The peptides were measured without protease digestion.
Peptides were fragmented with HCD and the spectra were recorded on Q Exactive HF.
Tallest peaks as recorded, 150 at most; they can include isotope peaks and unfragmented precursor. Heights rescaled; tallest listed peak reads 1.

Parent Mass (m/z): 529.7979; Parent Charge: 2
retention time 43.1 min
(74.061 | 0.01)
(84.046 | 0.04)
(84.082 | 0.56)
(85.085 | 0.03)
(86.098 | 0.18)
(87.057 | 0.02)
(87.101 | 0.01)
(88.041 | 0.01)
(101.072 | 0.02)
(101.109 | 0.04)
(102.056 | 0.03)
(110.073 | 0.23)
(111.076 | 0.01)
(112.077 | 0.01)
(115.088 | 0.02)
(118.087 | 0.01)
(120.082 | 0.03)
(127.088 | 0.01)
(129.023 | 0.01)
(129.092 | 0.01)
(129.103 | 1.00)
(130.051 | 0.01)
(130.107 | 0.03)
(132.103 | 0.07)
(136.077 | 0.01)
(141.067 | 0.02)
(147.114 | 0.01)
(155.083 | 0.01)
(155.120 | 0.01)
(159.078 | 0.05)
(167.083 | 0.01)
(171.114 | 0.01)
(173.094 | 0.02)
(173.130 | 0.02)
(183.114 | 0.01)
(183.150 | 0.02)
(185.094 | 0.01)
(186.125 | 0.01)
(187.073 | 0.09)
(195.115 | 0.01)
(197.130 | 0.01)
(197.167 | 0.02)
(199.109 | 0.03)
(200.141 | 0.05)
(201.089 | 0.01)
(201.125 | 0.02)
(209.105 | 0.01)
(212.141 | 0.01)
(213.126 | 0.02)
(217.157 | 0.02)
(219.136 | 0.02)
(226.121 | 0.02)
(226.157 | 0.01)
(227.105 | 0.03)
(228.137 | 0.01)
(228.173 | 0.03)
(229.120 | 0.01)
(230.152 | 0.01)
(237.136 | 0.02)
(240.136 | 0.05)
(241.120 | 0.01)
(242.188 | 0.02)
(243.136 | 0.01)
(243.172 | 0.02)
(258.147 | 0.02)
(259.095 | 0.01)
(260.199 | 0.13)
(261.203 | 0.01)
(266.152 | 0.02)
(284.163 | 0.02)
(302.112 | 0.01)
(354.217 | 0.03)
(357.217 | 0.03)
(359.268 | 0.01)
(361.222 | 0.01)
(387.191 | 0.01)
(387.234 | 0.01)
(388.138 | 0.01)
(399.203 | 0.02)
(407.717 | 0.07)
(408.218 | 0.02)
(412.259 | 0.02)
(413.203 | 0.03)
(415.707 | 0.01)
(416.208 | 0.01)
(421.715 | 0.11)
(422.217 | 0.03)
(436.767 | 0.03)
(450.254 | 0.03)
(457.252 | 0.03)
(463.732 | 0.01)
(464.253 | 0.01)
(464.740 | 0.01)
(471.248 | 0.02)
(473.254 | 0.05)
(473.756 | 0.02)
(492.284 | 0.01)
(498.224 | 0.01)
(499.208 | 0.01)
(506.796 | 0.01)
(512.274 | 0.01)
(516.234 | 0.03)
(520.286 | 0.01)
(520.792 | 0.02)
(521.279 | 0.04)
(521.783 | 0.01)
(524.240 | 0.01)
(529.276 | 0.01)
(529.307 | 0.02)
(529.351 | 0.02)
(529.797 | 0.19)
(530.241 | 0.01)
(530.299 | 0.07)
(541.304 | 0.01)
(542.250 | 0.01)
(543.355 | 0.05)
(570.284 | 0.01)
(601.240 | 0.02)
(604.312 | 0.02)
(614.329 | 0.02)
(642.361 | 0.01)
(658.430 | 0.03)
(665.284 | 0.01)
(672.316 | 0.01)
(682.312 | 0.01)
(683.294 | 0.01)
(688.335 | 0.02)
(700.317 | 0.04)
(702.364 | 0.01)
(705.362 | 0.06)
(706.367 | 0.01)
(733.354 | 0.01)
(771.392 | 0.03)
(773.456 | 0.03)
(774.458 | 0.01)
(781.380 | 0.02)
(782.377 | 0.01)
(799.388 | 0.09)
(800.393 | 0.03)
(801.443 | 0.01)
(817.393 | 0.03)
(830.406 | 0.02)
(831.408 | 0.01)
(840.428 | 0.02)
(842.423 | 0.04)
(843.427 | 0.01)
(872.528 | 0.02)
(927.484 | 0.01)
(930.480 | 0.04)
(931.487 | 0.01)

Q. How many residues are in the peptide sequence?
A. 9 residues long.

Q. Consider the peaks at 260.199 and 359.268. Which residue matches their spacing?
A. Delta = 99.069; match: valine (V) (residue mass 99.068).

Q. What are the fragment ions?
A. 84.046 = immonium E-H2O, 84.082 = immonium K-NH3, 85.085 = immonium K-NH3 isotope, 86.098 = immonium L/I, 87.101 = immonium L/I isotope, 101.109 = a1+, 102.056 = immonium E, 132.103 = y1+, 230.152 = a2+, 240.136 = b2-H2O+, 241.120 = b2-NH3+, 242.188 = y2-H2O+, 243.172 = y2-NH3+, 258.147 = b2+, 260.199 = y2+, 261.203 = y2+ isotope, 266.152 = PSV-H2O internal, 284.163 = PSV internal, 359.268 = y3+, 387.191 = b3+, 388.138 = EEE internal, 412.259 = PSVK internal, 413.203 = EPSV internal, 498.224 = b4-H2O+, 499.208 = b4-NH3+, 516.234 = b4+, 520.792 = prec-H2O++, 521.279 = prec-NH3++, 521.783 = prec-NH3++ isotope, 529.797 = prec++, 530.299 = prec++ isotope, 543.355 = y5+, 672.316 = a6+, 682.312 = b6-H2O+, 683.294 = b6-NH3+, 700.317 = b6+, 771.392 = a7+, 781.380 = b7-H2O+, 782.377 = b7-H2O+ isotope, 799.388 = b7+, 800.393 = b7+ isotope, 801.443 = y7+, 927.484 = b8+, 930.480 = y8+, 931.487 = y8+ isotope

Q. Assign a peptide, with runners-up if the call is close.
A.
1) KEEEPSVKL | 99%

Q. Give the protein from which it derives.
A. Charged multivesicular body protein 4a (CHMP4A, Q9BY43), residues 183 to 191.

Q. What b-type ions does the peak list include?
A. b2, b3, b4, b6, b7 and b8.